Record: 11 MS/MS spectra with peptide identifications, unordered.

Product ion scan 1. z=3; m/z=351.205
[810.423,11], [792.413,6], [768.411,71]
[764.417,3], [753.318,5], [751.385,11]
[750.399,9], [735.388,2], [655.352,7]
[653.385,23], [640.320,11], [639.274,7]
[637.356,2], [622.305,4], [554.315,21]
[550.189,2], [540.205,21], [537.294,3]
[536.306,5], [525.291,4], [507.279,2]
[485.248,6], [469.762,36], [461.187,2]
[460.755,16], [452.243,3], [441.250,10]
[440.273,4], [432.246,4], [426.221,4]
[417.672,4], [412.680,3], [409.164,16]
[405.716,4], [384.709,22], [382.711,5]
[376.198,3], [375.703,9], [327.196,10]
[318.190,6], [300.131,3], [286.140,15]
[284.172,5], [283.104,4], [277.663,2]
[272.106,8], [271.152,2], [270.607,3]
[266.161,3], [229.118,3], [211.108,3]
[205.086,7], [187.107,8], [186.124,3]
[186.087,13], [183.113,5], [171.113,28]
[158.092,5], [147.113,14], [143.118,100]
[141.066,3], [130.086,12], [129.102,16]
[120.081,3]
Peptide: LGIDVNRHK, 99%
Monoisotopic mass: 1050.5934 Da; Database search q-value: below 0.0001; Protein match: Striatin-interacting protein 1 (LOC113500551, A0A7E5W910); Observed mass: 1050.593 Da
What each peak is: y1-H2O (129.102), y1-NH3 (130.086), a2 (143.118), y1 (147.113), b2 (171.113), internal ID (229.118), y2-H2O (266.161), internal NR (271.152), y4²⁺ (277.663), y2 (284.172), internal GID (286.140), y5²⁺ (327.196), y6-H2O²⁺ (375.703), y6-NH3²⁺ (376.198), y6²⁺ (384.709), y7-H2O²⁺ (432.246), y3 (440.273), y7²⁺ (441.250), y8-H2O²⁺ (460.755), y8²⁺ (469.762), internal DVNR (485.248), internal VNRH (507.279), y4-H2O (536.306), y4-NH3 (537.294), y4 (554.315), y5 (653.385), y6-H2O (750.399), y6-NH3 (751.385), y6 (768.411)

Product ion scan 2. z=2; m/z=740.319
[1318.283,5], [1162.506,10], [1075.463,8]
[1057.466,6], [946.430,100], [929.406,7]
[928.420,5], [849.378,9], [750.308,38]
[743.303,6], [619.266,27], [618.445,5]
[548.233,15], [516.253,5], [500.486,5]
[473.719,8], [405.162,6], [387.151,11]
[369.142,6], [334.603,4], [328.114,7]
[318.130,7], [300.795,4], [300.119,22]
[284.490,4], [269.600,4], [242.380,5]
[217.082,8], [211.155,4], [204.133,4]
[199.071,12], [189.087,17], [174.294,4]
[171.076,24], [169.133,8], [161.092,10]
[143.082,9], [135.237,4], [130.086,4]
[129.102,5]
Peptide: STESEPVMANDDGK, 99%
Monoisotopic mass: 1478.6195 Da; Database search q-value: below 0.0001; Protein match: Zinc finger protein Xfin-like (LOC113502147, A0A7E5WG01); Observed mass: 1478.623 Da
What each peak is: y1-H2O (129.102), y1-NH3 (130.086), a2 (161.092), b2-H2O (171.076), b2 (189.087), internal ES-H2O (199.071), y2 (204.133), internal ES (217.082), b3-H2O (300.119), b3 (318.130), b4-H2O (387.151), b4 (405.162), y9²⁺ (473.719), y5 (548.233), y6 (619.266), y7 (750.308), y8 (849.378), y9-H2O (928.420), y9-NH3 (929.406), y9 (946.430), y10-H2O (1057.466), y10 (1075.463), y11 (1162.506)

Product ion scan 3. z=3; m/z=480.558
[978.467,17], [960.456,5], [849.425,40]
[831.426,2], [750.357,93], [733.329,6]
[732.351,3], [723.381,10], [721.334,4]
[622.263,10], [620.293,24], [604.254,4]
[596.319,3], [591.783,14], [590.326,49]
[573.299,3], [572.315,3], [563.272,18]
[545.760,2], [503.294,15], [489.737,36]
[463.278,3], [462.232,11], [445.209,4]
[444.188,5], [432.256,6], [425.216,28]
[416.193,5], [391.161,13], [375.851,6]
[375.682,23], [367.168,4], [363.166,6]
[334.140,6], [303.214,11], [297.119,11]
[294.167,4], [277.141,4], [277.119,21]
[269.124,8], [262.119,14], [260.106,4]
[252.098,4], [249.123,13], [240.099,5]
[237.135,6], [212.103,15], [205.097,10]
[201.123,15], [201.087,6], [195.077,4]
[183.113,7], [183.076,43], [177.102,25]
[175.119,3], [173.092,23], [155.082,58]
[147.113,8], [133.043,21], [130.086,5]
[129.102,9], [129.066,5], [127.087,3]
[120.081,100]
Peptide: EAGGFEVC[Carbamidomethyl]SAERK, 99%
Monoisotopic mass: 1438.6511 Da; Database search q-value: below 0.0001; Observed mass: 1438.652 Da
What each peak is: imm. F (120.081), internal AG (129.066), y1-H2O (129.102), y1-NH3 (130.086), imm. C(cam) (133.043), y1 (147.113), a2 (173.092), internal GF-CO (177.102), b2-H2O (183.076), b2 (201.087), internal GF (205.097), b3-H2O (240.099), internal FE-CO (249.123), internal VC[Carbamidomethyl] (260.106), internal GGF (262.119), internal FE (277.119), b4-H2O (297.119), y2 (303.214), internal GFE (334.140), y6-NH3²⁺ (367.168), y6²⁺ (375.682), internal GGFE (391.161), y7²⁺ (425.216), y3 (432.256), b5-H2O (444.188), y8²⁺ (489.737), y4 (503.294), y9²⁺ (563.272), y5-H2O (572.315), y5-NH3 (573.299), y5 (590.326), y10²⁺ (591.783), y11²⁺ (620.293), y6-H2O (732.351), y6-NH3 (733.329), y6 (750.357), y7 (849.425), y8-H2O (960.456), y8 (978.467)

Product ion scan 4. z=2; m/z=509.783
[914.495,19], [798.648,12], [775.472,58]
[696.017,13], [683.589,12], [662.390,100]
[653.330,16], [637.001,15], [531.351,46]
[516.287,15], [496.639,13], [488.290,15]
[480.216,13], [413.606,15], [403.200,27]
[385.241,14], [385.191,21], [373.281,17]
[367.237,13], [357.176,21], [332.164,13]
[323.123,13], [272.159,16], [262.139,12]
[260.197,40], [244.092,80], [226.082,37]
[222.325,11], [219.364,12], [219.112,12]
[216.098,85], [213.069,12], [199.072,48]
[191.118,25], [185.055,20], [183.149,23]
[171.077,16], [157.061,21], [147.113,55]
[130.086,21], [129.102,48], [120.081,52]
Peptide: NELMSAILK, 99%
Monoisotopic mass: 1017.5529 Da; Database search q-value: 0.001; Protein match: Cell death specification protein 2 (LOC113503749, A0A7E5WLL8); Observed mass: 1017.551 Da
What each peak is: y1-H2O (129.102), y1-NH3 (130.086), y1 (147.113), a2 (216.098), b2-H2O (226.082), b2 (244.092), y2 (260.197), internal SAI (272.159), internal LMS (332.164), b3 (357.176), y3 (373.281), internal SAIL (385.241), internal LMSA (403.200), y5 (531.351), y6 (662.390), y7 (775.472)

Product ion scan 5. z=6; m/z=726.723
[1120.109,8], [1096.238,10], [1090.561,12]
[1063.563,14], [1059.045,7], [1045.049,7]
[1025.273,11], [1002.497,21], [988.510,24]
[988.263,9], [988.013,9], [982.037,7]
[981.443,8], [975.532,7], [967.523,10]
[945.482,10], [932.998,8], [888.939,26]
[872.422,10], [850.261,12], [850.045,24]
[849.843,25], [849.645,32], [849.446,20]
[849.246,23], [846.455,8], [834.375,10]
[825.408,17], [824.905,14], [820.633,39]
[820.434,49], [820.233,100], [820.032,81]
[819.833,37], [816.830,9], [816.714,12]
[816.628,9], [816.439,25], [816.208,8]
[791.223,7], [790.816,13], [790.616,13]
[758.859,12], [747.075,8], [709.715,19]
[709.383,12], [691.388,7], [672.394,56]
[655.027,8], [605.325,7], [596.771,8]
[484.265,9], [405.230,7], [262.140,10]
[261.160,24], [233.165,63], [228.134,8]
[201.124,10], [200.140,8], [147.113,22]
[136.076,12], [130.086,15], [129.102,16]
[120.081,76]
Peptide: LFFSDRNVDSRDPVQLNLLYVQARDAILEGTHPITVDK, 90%
Monoisotopic mass: 4354.2710 Da; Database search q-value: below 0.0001; Protein match: Talin-1 isoform X1 (LOC113499982, A0A7E5W6Y1); Observed mass: 4354.294 Da
What each peak is: imm. F (120.081), y1-H2O (129.102), y1-NH3 (130.086), imm. Y (136.076), y1 (147.113), a2 (233.165), b2 (261.160), y2 (262.140), y7²⁺ (405.230), y9²⁺ (484.265), y11²⁺ (605.325), y18³⁺ (655.027), y6 (672.394), y19³⁺ (709.383), y19³⁺+i (709.715), y20³⁺ (747.075), b14²⁺ (824.905), b14²⁺+i (825.408), b15²⁺ (888.939), b16²⁺ (945.482), y9 (967.523), y18²⁺ (982.037), b17²⁺ (1002.497), b18²⁺ (1059.045), y19²⁺ (1063.563), y20²⁺ (1120.109)

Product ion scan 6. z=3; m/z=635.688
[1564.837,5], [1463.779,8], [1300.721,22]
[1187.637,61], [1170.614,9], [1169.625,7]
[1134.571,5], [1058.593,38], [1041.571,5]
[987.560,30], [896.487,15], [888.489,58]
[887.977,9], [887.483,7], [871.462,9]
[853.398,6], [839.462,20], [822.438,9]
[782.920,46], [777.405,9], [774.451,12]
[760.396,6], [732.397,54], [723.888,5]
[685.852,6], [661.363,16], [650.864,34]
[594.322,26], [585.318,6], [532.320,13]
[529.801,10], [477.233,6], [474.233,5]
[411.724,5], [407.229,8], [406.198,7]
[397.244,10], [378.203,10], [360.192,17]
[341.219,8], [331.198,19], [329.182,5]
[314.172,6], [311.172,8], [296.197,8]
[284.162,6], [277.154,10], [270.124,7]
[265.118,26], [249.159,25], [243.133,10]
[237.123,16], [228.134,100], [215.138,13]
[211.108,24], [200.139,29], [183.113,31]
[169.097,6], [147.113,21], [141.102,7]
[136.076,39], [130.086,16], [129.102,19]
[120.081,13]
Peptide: LNLTYIEAVNLERQTK, 99%
Monoisotopic mass: 1904.0367 Da; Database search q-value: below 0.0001; Protein match: CTP synthase (LOC113507725, A0A7E5X1B5); Observed mass: 1904.042 Da
What each peak is: y1-H2O (129.102), y1-NH3 (130.086), imm. Y (136.076), y1 (147.113), a2 (200.139), b2-NH3 (211.108), internal LT (215.138), b2 (228.134), internal TY-CO (237.123), internal IE (243.133), internal YI-CO (249.159), internal TY (265.118), internal YI (277.154), internal NLT-H2O (311.172), internal IEA (314.172), internal NLT (329.182), b3 (341.219), internal LTY-H2O (360.192), internal LTY (378.203), internal YIE (406.198), internal YIEA (477.233), y9²⁺ (529.801), y4 (532.320), y10-H2O²⁺ (585.318), y10²⁺ (594.322), y11²⁺ (650.864), y5 (661.363), y12-NH3²⁺ (723.888), y12²⁺ (732.397), y6 (774.451), y13²⁺ (782.920), y14²⁺ (839.462), y7-NH3 (871.462), y15-H2O²⁺ (887.483), y15-NH3²⁺ (887.977), y7 (888.489), y15²⁺ (896.487), y8 (987.560), y9-NH3 (1041.571), y9 (1058.593), y10-H2O (1169.625), y10-NH3 (1170.614), y10 (1187.637), y11 (1300.721), y12 (1463.779), y13 (1564.837)

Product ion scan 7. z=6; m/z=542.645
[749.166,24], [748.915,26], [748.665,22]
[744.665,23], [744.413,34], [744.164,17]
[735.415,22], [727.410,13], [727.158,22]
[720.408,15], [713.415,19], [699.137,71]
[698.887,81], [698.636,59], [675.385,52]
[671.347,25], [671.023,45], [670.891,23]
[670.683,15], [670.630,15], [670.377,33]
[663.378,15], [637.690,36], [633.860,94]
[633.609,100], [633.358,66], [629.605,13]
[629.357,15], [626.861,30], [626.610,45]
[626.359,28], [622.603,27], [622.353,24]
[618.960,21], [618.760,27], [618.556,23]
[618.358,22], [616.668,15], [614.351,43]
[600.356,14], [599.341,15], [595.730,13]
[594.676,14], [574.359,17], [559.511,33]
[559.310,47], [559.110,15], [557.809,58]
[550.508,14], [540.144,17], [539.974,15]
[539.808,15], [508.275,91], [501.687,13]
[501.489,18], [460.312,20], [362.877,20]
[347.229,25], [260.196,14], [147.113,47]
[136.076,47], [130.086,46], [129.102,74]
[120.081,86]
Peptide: YPRVTRQNVLLETAGLRRPATHFNLSLK, 90%
Monoisotopic mass: 3249.8211 Da; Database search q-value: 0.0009; Protein match: Uncharacterized protein LOC113496134 (LOC113496134, A0A7E5VRY9); Observed mass: 3249.826 Da
What each peak is: imm. F (120.081), y1-H2O (129.102), y1-NH3 (130.086), imm. Y (136.076), y1 (147.113), y2 (260.196), y3 (347.229), y4 (460.312), b8²⁺ (508.275), precursor-NH3⁶⁺ (539.808), precursor-NH3⁶⁺+i (539.974), precursor-NH3⁶⁺+2i (540.144), b9²⁺ (557.809), y5 (574.359), y16³⁺ (594.676), b10²⁺ (614.351), y11-H2O²⁺ (633.358), y11-H2O²⁺+i (633.860), y17³⁺ (637.690), b11²⁺ (670.891), y18³⁺ (675.385), y12²⁺ (720.408), b12²⁺ (735.415)

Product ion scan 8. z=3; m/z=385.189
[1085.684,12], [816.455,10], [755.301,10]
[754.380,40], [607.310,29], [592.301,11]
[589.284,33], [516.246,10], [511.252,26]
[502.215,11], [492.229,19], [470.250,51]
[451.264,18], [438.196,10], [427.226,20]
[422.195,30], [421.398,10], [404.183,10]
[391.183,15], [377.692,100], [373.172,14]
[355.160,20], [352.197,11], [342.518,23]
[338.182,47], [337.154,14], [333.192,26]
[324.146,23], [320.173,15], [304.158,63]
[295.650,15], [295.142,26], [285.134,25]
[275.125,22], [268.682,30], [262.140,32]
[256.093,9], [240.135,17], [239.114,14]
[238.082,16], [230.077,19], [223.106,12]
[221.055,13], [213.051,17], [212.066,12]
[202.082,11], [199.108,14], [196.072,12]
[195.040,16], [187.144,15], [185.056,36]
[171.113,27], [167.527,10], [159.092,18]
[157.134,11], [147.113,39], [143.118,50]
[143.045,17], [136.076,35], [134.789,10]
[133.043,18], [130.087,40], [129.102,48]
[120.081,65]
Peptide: DNAVFHHWK, 99%
Monoisotopic mass: 1152.5465 Da; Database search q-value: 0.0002; Protein match: DNA methyltransferase 1-associated protein 1 (LOC113497608, A0A7E5VXE6); Observed mass: 1152.545 Da
What each peak is: imm. F (120.081), y1-H2O (129.102), y1-NH3 (130.087), y1 (147.113), imm. W (159.092), a2 (202.082), b2-H2O (212.066), b2-NH3 (213.051), b2 (230.077), y4²⁺ (304.158), y2 (333.192), y5²⁺ (377.692), internal FHH (422.195), y6²⁺ (427.226), y3 (470.250), y8-NH3²⁺ (511.252), y4 (607.310), y5 (754.380)

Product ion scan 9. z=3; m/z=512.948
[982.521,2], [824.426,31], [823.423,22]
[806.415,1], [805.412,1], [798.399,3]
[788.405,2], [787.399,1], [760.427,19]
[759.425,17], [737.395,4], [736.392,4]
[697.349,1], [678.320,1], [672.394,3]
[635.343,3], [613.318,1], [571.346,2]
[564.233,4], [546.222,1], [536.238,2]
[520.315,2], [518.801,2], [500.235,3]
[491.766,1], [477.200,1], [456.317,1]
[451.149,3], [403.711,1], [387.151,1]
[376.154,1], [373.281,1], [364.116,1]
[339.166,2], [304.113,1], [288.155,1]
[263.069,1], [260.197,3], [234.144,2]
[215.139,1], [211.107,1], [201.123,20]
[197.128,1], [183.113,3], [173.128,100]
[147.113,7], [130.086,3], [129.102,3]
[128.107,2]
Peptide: EVQVVAITGKYDSK, 90%
Monoisotopic mass: 1535.8195 Da; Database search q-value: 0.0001; Protein match: Protein 4.1 homolog isoform X1 (LOC113494423, A0A7E5VJS5); Observed mass: 1535.822 Da
What each peak is: y1-H2O (129.102), y1-NH3 (130.086), y1 (147.113), a2 (201.123), b2-H2O (211.107), y2 (234.144), b3-H2O (339.166), y9²⁺ (491.766), y6 (697.349), y7 (798.399), y9 (982.521)

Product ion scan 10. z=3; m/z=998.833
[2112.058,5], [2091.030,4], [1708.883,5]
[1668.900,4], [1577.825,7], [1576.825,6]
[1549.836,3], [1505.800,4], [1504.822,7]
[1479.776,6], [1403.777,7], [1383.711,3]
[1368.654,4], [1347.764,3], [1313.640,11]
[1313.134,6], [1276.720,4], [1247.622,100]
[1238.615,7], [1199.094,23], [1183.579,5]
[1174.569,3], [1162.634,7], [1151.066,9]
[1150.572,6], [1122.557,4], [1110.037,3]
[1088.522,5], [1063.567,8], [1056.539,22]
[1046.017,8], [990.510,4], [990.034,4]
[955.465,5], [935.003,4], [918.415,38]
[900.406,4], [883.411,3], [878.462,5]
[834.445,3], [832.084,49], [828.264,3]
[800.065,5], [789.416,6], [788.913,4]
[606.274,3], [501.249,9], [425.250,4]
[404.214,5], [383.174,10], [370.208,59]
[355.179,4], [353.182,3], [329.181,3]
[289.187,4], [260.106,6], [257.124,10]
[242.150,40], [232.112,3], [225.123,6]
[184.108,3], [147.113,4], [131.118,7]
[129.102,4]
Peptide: IQQMPPGMPSAAQARTIQGIPSGASDQEK, 90%
Monoisotopic mass: 2993.4699 Da; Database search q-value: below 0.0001; Protein match: Cleavage stimulation factor subunit 2 isoform X1 (LOC113505766, A0A7E5WU60); Observed mass: 2993.477 Da
What each peak is: y1-H2O (129.102), y1 (147.113), b2-NH3 (225.123), internal QM-CO (232.112), b2 (242.150), internal QQ (257.124), internal QM (260.106), b3-NH3 (353.182), b3 (370.208), internal MPPG (383.174), y3 (404.214), b4 (501.249), y5 (606.274), b8 (883.411), y9-H2O (900.406), y9 (918.415), y21²⁺ (1056.539), y11 (1088.522), b22-NH3²⁺ (1122.557), y23²⁺ (1150.572), y23²⁺+i (1151.066), y24²⁺ (1199.094), b25²⁺ (1238.615), y25²⁺ (1247.622), y26²⁺ (1313.134), y26²⁺+i (1313.640), y27-NH3²⁺ (1368.654), y21 (2112.058)

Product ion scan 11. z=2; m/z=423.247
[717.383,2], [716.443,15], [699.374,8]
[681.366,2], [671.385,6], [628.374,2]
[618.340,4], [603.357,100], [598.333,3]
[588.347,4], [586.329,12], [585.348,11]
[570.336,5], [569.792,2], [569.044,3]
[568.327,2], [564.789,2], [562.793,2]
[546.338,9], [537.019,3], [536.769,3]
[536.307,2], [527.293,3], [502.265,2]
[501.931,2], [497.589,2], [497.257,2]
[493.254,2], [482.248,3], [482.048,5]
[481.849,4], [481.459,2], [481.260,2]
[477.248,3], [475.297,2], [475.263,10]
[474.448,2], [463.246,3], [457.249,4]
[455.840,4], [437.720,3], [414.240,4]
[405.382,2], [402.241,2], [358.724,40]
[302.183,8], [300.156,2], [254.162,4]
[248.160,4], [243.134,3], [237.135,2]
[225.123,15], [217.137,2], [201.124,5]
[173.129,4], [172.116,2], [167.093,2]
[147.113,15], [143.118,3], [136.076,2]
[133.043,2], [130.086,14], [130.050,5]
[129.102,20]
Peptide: [Acetyl]-SLGARATK, 99%
Monoisotopic mass: 844.4767 Da; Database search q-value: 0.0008; Protein match: Protein lingerer-like (LOC113503108, A0A7E5WKS7); Observed mass: 844.479 Da
What each peak is: y1-H2O (129.102), b1 (130.050), y1-NH3 (130.086), y1 (147.113), b2-H2O (225.123), b2 (243.134), y2 (248.160), b3 (300.156), y6²⁺ (302.183), y7²⁺ (358.724), precursor-H2O²⁺ (414.240), y4 (475.297), b5 (527.293), y5 (546.338), a6 (570.336), y6-H2O (585.348), y6-NH3 (586.329), b6 (598.333), y6 (603.357), a7 (671.385), b7-H2O (681.366), b7 (699.374), y7 (716.443)

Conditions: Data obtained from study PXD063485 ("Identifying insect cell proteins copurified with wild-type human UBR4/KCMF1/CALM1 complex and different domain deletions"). The biological source of the sample is Trichoplusia ni. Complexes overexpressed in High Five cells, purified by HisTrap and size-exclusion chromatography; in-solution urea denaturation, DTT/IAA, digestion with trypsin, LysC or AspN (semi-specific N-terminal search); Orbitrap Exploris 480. Sample conditions: strain: High Five cells; material: purified recombinant human UBR4/KCMF1/CALM1 complex with copurified insect proteins; extract: HisTrap affinity and size-exclusion purification. The sample was digested using trypsin. Data were collected with HCD fragmentation on Orbitrap Exploris 480.